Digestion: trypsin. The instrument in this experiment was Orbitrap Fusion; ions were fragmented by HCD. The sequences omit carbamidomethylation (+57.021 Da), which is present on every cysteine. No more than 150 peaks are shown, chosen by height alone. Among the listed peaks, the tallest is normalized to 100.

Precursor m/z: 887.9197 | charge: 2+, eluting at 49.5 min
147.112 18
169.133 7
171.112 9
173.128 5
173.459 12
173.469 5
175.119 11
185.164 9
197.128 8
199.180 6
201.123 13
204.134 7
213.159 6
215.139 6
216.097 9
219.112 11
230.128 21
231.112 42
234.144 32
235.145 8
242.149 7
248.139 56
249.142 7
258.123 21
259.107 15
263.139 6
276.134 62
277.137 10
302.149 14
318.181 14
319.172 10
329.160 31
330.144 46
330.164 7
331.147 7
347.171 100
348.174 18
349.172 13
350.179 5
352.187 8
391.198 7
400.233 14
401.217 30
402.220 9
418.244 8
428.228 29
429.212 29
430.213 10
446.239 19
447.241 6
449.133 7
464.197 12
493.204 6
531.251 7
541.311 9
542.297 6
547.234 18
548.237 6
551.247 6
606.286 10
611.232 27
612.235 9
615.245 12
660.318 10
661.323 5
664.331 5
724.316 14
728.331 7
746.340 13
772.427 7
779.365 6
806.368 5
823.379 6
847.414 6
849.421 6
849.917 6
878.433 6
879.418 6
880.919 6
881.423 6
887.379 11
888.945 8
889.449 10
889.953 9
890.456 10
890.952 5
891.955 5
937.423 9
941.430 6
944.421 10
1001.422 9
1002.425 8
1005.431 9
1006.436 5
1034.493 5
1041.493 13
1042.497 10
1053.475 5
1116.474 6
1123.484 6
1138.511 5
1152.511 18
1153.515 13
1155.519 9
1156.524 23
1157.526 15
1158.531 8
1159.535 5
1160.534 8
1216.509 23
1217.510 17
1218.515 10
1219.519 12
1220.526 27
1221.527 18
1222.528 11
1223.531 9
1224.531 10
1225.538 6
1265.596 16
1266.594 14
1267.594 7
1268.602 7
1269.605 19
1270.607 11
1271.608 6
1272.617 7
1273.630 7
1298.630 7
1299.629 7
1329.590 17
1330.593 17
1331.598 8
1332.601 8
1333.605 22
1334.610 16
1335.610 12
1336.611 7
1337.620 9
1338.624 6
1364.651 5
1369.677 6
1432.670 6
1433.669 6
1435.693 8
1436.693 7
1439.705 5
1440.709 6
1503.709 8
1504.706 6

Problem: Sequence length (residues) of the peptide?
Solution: Residue count: 15.

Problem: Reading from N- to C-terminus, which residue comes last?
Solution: Lysine, i.e. K.

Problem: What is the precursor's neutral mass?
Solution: It is 1773.825 Da, since (m/z − 1.00728) × 2 gives that value.

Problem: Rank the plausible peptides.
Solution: QFAVLSQNYIM(+15.99)DDSK (almost certain, 99%)

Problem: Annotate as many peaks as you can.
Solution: b3 347.171; b2 276.134; a2 248.139; b3-NH3 330.144; y2 234.144; b3-H2O 329.160; b4-H2O 428.228; b4-NH3 429.212; y5 611.232; y10 1216.509; b2-H2O 258.123; b4 446.239; y5-CH4SO 547.234; y1 147.112; b3 M+1 348.174; y10-CH4SO 1152.511; y11 1329.590; y10 M+1 1217.510; y11 M+1 1330.593; y11-CH4SO 1265.596; b2-NH3 259.107; y11-CH4SO M+1 1266.594; FAV internal 318.181; y6 724.316; y10-CH4SO M+1 1153.515; LS internal 201.123; y3 349.172; y4 464.197; y10 M+3 1219.519; FA internal 219.112; y6-CH4SO 660.318; b4-NH3 M+1 430.213; y10 M+2 1218.515; b2 M+1 277.137; a3 319.172; y8 1001.422; VL-CO internal 185.164; y5 M+1 612.235; b5-H2O 541.311; SQ internal 216.097; y8-CH4SO 937.423; AV internal 171.112; y13-CH4SO 1435.693; y11 M+2 1331.598; a4 418.244; y8 M+1 1002.425; y11 M+3 1332.601; b3-NH3 M+1 331.147; y11-CH4SO M+2 1267.594; y11-CH4SO M+3 1268.602; a2 M+1 249.142; y13-CH4SO M+1 1436.693; b3-H2O M+1 330.164; NYI internal 391.198; SQNY internal 493.204; y7-CH4SO 823.379; VL internal 213.159; b5-NH3 542.297; b4 M+1 447.241; y5-CH4SO M+1 548.237; LS-CO internal 173.128; b9-NH3 1034.493; y3 M+1 350.179; y6-CH4SO M+1 661.323

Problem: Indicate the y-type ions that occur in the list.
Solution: y1, y2, y3, y4, y5, y6, y8, y10 and y11.

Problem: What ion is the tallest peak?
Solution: mz=347.171; ion=b3; description=the first 3 residues (QFA), charge 1+

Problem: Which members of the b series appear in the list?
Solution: b2, b3 and b4.

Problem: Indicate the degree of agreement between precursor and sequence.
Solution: Calc. m/z 887.9195, error +0.3 ppm.